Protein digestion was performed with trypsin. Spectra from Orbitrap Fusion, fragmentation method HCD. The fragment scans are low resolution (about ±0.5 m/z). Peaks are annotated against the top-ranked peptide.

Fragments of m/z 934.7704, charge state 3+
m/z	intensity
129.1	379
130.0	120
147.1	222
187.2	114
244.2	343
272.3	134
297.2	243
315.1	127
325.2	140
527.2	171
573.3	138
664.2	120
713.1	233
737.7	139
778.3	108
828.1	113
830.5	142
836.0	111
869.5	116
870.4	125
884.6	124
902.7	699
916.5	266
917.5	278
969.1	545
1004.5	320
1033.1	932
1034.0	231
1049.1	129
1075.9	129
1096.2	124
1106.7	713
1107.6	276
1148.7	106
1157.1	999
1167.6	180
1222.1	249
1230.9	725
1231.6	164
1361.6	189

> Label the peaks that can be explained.
1157.1: y22(2+); 1033.1: y20(2+); 1230.9: y23(2+); 1106.7: y21(2+); 969.1: y18(2+); 244.2: b3; 1004.5: y19(2+); 1361.6: y12; 1167.6: y10; 830.5: y15(2+); 325.2: b4-H2O; 737.7: y13(2+); 573.3: b6-H2O; 272.3: y2; 315.1: a4; 187.2: b2

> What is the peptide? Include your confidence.
1) EGGVFTFGAGGYGQLGHNSTNHEVNPR - 99%

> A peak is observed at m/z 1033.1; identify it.
m/z 1033.1, ion y20(2+), the last 20 residues (GAGGYGQLGHNSTNHEVNPR), charge 2+.